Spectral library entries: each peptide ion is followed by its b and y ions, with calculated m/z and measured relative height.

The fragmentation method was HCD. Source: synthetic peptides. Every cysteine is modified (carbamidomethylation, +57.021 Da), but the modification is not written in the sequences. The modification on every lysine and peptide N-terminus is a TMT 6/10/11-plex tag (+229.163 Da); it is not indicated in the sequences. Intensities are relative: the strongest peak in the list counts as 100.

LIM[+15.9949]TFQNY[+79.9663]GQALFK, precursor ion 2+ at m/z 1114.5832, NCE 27
343.254 = 44 b1; 376.276 = 100 y1; 456.338 = 67 b2; 523.344 = 70 y2; 603.374 = 21 b3; 636.428 = 27 y3
704.421 = 20 b4; 707.465 = 26 y4; 851.490 = 17 b5; 892.545 = 22 y6; 979.548 = 14 b6; 1135.575 = 20 y7
1249.618 = 20 y8; 1521.701 = 16 b10; 1524.745 = 13 y10; 1625.793 = 23 y11; 1705.822 = 12 b12; 1772.828 = 20 y12

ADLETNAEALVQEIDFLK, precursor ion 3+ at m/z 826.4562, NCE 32
301.207 = 1 b1; 376.276 = 100 y1; 416.234 = 5 b2; 489.360 = 57 y2; 529.318 = 5 b3; 561.324 = 2 y7^2
636.428 = 55 y3; 658.361 = 28 b4; 751.455 = 79 y4; 759.409 = 15 b5; 864.539 = 48 y5; 873.452 = 21 b6
944.489 = 19 b7; 993.582 = 39 y6; 1073.531 = 25 b8; 1121.640 = 39 y7; 1144.568 = 63 b9; 1220.709 = 16 y8
1257.652 = 42 b10; 1333.793 = 3 y9; 1356.721 = 30 b11; 1404.830 = 1 y10; 1484.779 = 2 b12

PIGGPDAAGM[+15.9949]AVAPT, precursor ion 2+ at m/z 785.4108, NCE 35
217.118 = 1 y2; 288.155 = 100 y3; 440.307 = 23 b2; 497.328 = 12 b3; 554.350 = 17 b4; 766.430 = 44 b6
837.467 = 26 b7; 908.504 = 22 b8; 965.525 = 40 b9; 1112.561 = 19 b10; 1282.666 = 9 b12

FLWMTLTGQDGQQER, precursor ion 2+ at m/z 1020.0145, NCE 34
175.119 = 27 y1; 304.162 = 5 y2; 377.239 = 88 b1; 432.220 = 5 y3; 490.323 = 77 b2; 617.300 = 100 y5
676.402 = 43 b3; 732.327 = 5 y6; 807.443 = 25 b4; 908.490 = 18 b5; 917.407 = 12 y8; 1018.455 = 18 y9
1021.574 = 10 b6; 1122.622 = 8 b7; 1131.539 = 10 y10; 1232.587 = 15 y11; 1363.627 = 12 y12; 1422.729 = 8 b10
1549.706 = 8 y13; 1662.790 = 2 y14

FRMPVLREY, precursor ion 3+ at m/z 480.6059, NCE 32
182.081 = 14 y1; 267.173 = 70 b2^2; 332.694 = 11 b3^2; 377.239 = 32 b1; 381.220 = 3 b4^2; 388.719 = 14 y6^2
430.754 = 25 b5^2; 467.225 = 5 y3; 487.296 = 23 b6^2; 580.309 = 51 y4; 679.377 = 26 y5; 776.430 = 100 y6
907.471 = 22 y7

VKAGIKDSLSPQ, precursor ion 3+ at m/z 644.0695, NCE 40
147.076 = 40 y1; 244.129 = 100 y2; 329.239 = 10 b1; 331.161 = 10 y3; 343.752 = 5 b2^2; 379.270 = 3 b3^2
407.781 = 5 b4^2; 464.323 = 2 b5^2; 642.952 = 5 b6^2; 686.497 = 6 b2; 700.466 = 41 b7^2; 743.982 = 30 b8^2
800.524 = 14 b9^2; 814.555 = 5 b4; 844.040 = 10 b10^2; 927.639 = 4 b5; 1003.562 = 1 y7; 1173.668 = 1 y9
1486.956 = 3 b8

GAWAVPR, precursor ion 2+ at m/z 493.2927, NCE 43
175.119 = 37 y1; 272.172 = 45 y2; 287.192 = 13 b1; 358.229 = 36 b2; 371.240 = 6 y3; 442.277 = 8 y4
544.308 = 70 b3; 615.345 = 100 b4; 628.357 = 6 y5; 699.394 = 4 y6; 714.414 = 13 b5

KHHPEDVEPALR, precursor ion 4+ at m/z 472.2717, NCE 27
175.119 = 6 y1; 228.650 = 15 y4^2; 287.853 = 2 b3^3; 288.203 = 3 y2; 359.240 = 5 y3; 362.747 = 13 b2^2
363.219 = 18 b5^3; 401.561 = 53 b6^3; 431.277 = 100 b3^2; 434.584 = 20 b7^3; 456.293 = 67 y4; 477.598 = 42 b8^3
509.949 = 2 b9^3; 513.267 = 38 y9^2; 544.324 = 2 b5^2; 585.336 = 11 y5; 601.838 = 19 b6^2; 651.372 = 11 b7^2
684.404 = 6 y6; 715.893 = 10 b8^2; 724.487 = 2 b2; 799.431 = 12 y7; 799.938 = 1 b10^2; 928.473 = 4 y8
1025.526 = 1 y9

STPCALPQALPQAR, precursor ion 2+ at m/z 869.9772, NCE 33
175.119 = 24 y1; 246.156 = 5 y2; 317.202 = 46 b1; 374.215 = 16 y3; 418.250 = 92 b2; 440.754 = 3 y8^2
471.267 = 47 y4; 584.352 = 13 y5; 655.389 = 10 y6; 661.356 = 4 y12^2; 675.333 = 13 b4; 711.880 = 3 y13^2
746.370 = 43 b5; 783.447 = 4 y7; 859.455 = 86 b6; 880.500 = 100 y8; 993.584 = 16 y9; 1064.621 = 9 y10
1084.566 = 6 b8; 1155.603 = 11 b9; 1224.652 = 7 y11; 1268.687 = 19 b10; 1321.704 = 63 y12; 1422.752 = 10 y13

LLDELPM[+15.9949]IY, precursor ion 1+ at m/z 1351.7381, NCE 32
343.254 = 10 b1; 456.338 = 10 b2; 539.253 = 9 y4; 571.365 = 42 b3; 700.408 = 100 b4; 813.492 = 95 b5
910.545 = 8 b6; 1057.580 = 8 b7; 1170.664 = 4 b8

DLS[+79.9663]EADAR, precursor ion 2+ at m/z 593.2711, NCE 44
175.119 = 24 y1; 246.156 = 100 y2; 345.197 = 22 b1; 361.183 = 1 y3; 432.220 = 3 y4; 458.281 = 5 b2

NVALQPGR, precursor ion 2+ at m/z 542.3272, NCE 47
175.119 = 64 y1; 232.140 = 3 y2; 329.193 = 45 y3; 344.213 = 70 b1; 443.282 = 68 b2; 457.252 = 5 y4
514.319 = 100 b3; 570.336 = 6 y5; 627.403 = 26 b4; 641.373 = 10 y6; 740.441 = 5 y7; 755.461 = 6 b5